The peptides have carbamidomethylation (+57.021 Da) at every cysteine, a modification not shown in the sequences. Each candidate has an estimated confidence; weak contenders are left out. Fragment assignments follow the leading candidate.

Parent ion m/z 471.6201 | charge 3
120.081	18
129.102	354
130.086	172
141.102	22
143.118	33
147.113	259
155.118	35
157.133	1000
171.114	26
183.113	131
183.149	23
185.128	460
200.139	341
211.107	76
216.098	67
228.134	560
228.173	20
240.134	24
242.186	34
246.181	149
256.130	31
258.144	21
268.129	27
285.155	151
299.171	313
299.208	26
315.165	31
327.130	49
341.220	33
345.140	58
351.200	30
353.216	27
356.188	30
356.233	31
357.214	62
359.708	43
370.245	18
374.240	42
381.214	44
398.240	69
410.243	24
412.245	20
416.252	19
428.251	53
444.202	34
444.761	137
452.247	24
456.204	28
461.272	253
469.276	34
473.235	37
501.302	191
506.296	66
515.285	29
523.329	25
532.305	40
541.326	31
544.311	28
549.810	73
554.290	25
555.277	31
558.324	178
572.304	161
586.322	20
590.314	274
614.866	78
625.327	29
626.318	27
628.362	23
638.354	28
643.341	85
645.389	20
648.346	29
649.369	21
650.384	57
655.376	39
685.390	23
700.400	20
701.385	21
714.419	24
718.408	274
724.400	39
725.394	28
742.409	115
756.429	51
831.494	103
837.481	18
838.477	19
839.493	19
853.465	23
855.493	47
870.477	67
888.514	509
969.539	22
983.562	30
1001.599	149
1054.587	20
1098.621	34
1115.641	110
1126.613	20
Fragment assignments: y1 +K (147.113) | y2 +V (246.181) | y3 +Q (374.240) | y4 +S (461.272) | y5 +E (590.314) | y6 +K (718.408) | y6^2+ (359.708) | y7 +L (831.494) | y7^2+ (416.252) | y8 +G (888.514) | y8^2+ (444.761) | y9 +L (1001.599) | y9^2+ (501.302) | y10 +N (1115.641) | y10^2+ (558.324) | y11^2+ +I (614.866) | y12^2+ +A (650.384) | b2 +LA (185.128) | y1-H2O (129.102) | y1-NH3 (130.086) | y3-NH3 (357.214) | y5-H2O (572.304) | y6-H2O (700.400) | y6-NH3 (701.385) | y10-NH3 (1098.621) | y10-NH3^2+ (549.810) | a2 (157.133) | int. LG-CO (143.118) | int. LG (171.114) | int. IN-CO (200.139) | int. SQ (216.098) | int. IN (228.134) | int. KE-H2O (240.134) | int. LK (242.186) | int. KE (258.144) | int. NLG (285.155) | int. AIN (299.171) | int. GLK (299.208) | int. SQV (315.165) | int. ESQ-H2O (327.130) | int. INL (341.220) | int. ESQ (345.140) | int. INLG (398.240) | int. GLKE (428.251) | int. KESQ (473.235)
Top hit: LAINLGLKESQVK - 0.99
Chemical formula: C63H113N17O19
Precursor error: -1.0 ppm
Matched intensity: 79%
Cleavages seen: 12 of 12
Observed mass: 1411.838 Da
Order not fixed by the main ion series: none

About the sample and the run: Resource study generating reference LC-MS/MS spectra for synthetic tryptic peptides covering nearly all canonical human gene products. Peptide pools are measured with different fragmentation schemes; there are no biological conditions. The sample: run type: standard. Method used for fragmentation: HCD. Source: synthetic peptides.